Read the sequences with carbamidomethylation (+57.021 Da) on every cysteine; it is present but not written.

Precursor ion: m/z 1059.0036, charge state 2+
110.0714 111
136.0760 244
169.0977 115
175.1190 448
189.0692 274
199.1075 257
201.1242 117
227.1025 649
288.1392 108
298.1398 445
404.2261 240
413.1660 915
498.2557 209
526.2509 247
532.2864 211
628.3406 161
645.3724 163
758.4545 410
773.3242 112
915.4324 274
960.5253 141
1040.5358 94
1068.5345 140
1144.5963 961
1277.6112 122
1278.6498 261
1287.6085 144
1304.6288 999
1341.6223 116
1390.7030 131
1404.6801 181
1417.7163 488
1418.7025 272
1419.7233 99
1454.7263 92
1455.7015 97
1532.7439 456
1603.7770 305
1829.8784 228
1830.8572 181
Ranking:
1. MGVPEADLCSPSDLLQGTAR, very strong
Calculated mass: 2115.9929 Da
Mass error: -0.1 ppm
Bonds covered: 13 of 19
Observed mass: 2115.993 Da
Assigned peaks: y1 175.1190, y4 404.2261, y5 532.2864, y6 645.3724, y7 758.4545, y9 960.5253, y11 1144.5963, y12 1304.6288, y13 1417.7163, y14 1532.7439, y15 1603.7770, y17 1829.8784, y17++ 915.4324, b2 189.0692, b3 288.1392, y6-NH3 628.3406, y10-NH3 1040.5358, y12-NH3 1287.6085, int. PE-CO 199.1075, int. PE 227.1025, int. PEA 298.1398, int. PEAD 413.1660, int. PEADL 526.2509

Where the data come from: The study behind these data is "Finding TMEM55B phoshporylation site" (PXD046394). The sample originates from Homo sapiens. Conditions of this sample: strain: U2OS; material: cells; genotype: TMEM55B wild type-GFP expression (adenovirus); treatment: sodium arsenite; dose: 300 µM; time: 2 h; extract: GFP pull-down, gel band, chymotrypsin digest. MS2 spectra: HCD, acquired on Orbitrap Fusion Lumos.